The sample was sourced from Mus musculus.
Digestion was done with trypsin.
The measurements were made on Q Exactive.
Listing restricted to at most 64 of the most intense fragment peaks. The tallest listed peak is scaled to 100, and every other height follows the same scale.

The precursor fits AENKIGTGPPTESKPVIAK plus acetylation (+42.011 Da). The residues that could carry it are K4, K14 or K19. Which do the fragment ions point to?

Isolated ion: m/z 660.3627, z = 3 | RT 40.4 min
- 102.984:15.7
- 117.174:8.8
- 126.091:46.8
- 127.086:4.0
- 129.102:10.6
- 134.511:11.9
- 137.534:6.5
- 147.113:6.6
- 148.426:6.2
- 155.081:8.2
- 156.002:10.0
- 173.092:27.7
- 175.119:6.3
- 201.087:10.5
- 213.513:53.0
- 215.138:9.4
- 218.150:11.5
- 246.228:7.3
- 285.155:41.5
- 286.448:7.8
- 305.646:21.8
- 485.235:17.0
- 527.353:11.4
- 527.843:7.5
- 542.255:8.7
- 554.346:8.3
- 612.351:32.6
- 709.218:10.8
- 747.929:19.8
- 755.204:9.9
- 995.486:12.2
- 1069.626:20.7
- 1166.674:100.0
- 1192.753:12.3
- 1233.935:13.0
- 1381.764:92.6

K4 accounts for y12^2 at 612.351, y11 at 1166.674 and y14 at 1381.764, which K14 cannot do. Agreement with y12^2 at 612.351, y11 at 1166.674 and y14 at 1381.764 is found for K4 but not for K19. The modified residue is K4: AENK[+42.0106]IGTGPPTESKPVIAK.

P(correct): 0.99
Peak annotations: 126.091 is K(ac)-17 immonium, 127.086 is internal GP-28, 129.102 is y1-18, 147.113 is y1, 155.081 is internal GP, 173.092 is a2, 201.087 is b2, 218.150 is y2, 285.155 is internal NK[+42.0106], 485.235 is b4, 527.353 is y5, 612.351 is y12^2, 747.929 is y15^2, 1069.626 is y10, 1166.674 is y11, 1381.764 is y14